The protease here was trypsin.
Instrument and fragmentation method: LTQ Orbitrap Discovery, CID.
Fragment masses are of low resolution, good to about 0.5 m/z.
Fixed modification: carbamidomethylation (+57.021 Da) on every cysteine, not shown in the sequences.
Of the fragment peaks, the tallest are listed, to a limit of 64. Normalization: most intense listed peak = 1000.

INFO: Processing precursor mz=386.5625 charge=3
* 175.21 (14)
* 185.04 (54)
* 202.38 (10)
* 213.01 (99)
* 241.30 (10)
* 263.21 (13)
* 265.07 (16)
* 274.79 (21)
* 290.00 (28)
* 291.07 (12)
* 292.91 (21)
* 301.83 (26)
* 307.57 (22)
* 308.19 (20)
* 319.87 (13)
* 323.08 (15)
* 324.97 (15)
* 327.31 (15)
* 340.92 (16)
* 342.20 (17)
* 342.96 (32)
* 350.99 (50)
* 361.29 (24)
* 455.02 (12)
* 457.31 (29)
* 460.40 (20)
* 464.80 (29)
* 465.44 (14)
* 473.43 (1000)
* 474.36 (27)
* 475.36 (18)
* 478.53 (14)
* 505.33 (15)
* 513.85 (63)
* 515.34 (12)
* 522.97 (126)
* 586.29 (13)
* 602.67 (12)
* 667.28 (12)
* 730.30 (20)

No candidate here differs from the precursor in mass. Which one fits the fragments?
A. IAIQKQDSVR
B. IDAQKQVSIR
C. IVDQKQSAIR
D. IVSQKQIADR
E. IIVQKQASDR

Option D.

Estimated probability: 99%
Interpreted peaks: 185.04 a2, 213.01 b2, 290.00 y2, 301.83 y5²⁺, 473.43 y8²⁺, 513.85 y9-H2O²⁺, 522.97 y9²⁺, 730.30 y6